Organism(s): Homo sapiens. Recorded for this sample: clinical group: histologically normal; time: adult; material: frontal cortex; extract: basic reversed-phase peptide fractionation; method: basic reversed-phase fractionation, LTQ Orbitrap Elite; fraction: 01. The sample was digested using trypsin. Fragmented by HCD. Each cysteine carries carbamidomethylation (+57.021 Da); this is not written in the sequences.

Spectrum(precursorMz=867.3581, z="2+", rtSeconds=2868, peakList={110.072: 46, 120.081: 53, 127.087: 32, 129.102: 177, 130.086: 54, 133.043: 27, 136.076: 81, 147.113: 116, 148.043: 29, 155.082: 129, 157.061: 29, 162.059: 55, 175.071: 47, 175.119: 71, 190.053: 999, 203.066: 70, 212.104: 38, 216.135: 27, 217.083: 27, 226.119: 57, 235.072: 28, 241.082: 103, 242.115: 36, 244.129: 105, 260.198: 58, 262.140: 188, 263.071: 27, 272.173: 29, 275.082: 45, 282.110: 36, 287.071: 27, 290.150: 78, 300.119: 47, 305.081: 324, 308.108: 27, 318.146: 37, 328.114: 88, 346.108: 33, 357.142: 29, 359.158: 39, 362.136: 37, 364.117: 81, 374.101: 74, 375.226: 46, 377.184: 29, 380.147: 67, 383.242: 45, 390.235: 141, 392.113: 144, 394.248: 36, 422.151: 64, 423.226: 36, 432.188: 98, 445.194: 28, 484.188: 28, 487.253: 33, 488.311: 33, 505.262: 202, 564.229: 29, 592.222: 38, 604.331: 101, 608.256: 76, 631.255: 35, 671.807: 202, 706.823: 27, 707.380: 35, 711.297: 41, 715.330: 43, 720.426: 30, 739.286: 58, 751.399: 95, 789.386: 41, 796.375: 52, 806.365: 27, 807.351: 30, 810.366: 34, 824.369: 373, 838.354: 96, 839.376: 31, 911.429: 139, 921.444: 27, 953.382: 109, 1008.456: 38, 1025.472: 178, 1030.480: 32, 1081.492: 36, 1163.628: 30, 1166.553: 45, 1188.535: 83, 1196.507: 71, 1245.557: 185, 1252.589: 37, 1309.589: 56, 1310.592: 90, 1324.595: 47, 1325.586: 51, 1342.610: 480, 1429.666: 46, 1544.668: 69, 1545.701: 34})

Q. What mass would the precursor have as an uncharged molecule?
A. 1732.702 Da, obtained as 2 × (m/z − 1.00728).

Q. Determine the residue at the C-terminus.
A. K, lysine.

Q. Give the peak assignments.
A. 190.053 b1+ | 1342.610 y11+ | 305.081 b2+ | 505.262 y4+ | 671.807 y11++ | 262.140 y2+ | 1245.557 y10+ | 1025.472 y8+ | 129.102 y1-H2O+ | 392.113 b3+ | 390.235 y3+ | 911.429 y7+ | 155.082 internal PG | 147.113 y1+ | 244.129 y2-H2O+ | 241.082 b2-CH4SO+ | 604.331 y5+ | 432.188 internal PGYN | 751.399 y6+ | 328.114 b3-CH4SO+ | 1188.535 y9+ | 364.117 a3+ | 136.076 imm Y | 374.101 b3-H2O+ | 203.066 internal DS | 1544.668 y13+ | 422.151 internal NCF | 739.286 internal PGYNCF | 162.059 a1+ | 130.086 y1-NH3+ | 120.081 imm F | 1325.586 y11-NH3+ | 1324.595 y11-H2O+ | 300.119 internal DSP | 175.071 internal DS-CO | 275.082 internal NC | 715.330 y12++ | 359.158 internal DKD | 592.222 internal PGYNC | 318.146 internal PGY | 282.110 internal DSP-H2O | 242.115 internal SPG | 487.253 y4-H2O+ | 127.087 internal PG-CO | 357.142 internal DSPG | 133.043 imm C(cam) | 287.071 b2-H2O+ | 308.108 internal CF

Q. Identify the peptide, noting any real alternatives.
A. [Acetyl]-M[Oxidation]DSPGYNCFVDKDK
Confidence in the match: very strong

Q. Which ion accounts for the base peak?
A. Identity of m/z 190.053: b1+ - the first residue (M), charge 1+.

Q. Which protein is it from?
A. TBC1 domain family member 24 (TBC1D24, Q9ULP9), residues 1 to 14.

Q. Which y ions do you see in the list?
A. y1, y2, y3, y4, y5, y6, y7, y8, y9, y10, y11, y12 and y13.